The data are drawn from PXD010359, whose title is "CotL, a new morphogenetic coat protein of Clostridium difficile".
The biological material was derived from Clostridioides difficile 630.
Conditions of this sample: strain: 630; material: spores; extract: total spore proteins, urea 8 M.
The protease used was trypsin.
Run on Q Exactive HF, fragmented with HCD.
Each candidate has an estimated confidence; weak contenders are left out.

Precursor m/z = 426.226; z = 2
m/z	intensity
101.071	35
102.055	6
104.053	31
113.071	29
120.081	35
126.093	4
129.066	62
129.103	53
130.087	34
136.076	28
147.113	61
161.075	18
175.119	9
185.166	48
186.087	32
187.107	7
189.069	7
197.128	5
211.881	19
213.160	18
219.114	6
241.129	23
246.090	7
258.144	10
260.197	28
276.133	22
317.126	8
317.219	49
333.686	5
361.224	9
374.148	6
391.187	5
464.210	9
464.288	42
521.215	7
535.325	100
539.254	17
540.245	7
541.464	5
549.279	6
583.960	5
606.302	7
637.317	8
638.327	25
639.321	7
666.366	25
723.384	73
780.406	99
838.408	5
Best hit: AGGMAFGIK (confidence 0.99)
Calculated monoisotopic mass: 850.4371 Da; Intensity explained: 71%; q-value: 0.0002; Order not shown by the fragments: none
Annotated peaks:
101.07,a(2)
104.05,immonium M
120.08,immonium F
129.07,b(2)
129.10,y(1)-H2O
130.09,y(1)-NH3
147.11,y(1)
161.08,int GM-CO
186.09,b(3)
189.07,int GM
219.11,int AF
246.09,int GGM
260.20,y(2)
276.13,int AFG
317.13,b(4)
317.22,y(3)
333.69,y(6)++
464.29,y(4)
535.33,y(5)
666.37,y(6)
723.38,y(7)
780.41,y(8)